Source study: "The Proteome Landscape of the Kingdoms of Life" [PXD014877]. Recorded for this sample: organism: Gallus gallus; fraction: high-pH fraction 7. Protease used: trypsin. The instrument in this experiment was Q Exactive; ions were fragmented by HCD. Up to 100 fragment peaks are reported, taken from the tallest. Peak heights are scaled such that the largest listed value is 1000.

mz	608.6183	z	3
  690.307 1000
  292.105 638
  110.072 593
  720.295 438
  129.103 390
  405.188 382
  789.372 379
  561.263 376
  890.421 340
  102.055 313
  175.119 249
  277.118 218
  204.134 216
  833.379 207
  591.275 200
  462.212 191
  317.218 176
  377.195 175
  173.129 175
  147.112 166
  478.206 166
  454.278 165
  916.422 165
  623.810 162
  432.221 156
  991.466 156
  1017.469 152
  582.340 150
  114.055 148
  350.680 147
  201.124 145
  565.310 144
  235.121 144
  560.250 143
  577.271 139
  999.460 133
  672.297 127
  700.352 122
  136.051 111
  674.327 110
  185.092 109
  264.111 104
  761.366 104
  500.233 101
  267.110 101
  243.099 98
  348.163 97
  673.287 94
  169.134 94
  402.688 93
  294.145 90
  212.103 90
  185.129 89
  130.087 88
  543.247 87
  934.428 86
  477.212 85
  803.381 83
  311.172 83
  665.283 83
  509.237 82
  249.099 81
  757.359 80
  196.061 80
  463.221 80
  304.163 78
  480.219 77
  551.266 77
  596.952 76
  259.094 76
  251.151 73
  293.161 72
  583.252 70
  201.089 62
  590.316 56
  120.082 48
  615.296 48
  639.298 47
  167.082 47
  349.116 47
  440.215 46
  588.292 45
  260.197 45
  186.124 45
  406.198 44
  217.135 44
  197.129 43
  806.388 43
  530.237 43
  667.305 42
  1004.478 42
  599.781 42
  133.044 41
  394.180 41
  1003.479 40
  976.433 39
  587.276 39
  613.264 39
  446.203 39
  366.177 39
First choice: (+42.01)-AEPHQDITTVEEQER
Confidence in the match: firm
Also possible: nothing close
Theoretical neutral mass: 1822.8333 Da
Precursor error: -0.1 ppm
Share of listed intensity explained: 41%
Protein match: Microtubule-associated protein (MAPT, A0A8V1A2K7)
Location: 2-16
Taxon: Gallus gallus
Precursor neutral mass: 1822.833 Da
Stretches of unproven order: P3-H4, Q5-D6
Fragment assignments: {"102.055": "Imm-E", "110.072": "Imm-H", "114.055": "b1", "175.119": "y1", "243.099": "b2", "304.163": "y2", "432.221": "y3", "477.212": "b4", "478.206": "internal PHQD", "509.237": "b9-H2O++", "543.247": "y4-H2O", "561.263": "y4", "672.297": "y5-H2O", "673.287": "y5-NH3", "674.327": "y11++", "690.307": "y5", "720.295": "b6", "789.372": "y6", "833.379": "b7", "890.421": "y7", "916.422": "b8-H2O", "934.428": "b8", "991.466": "y8", "1017.469": "b9-H2O"}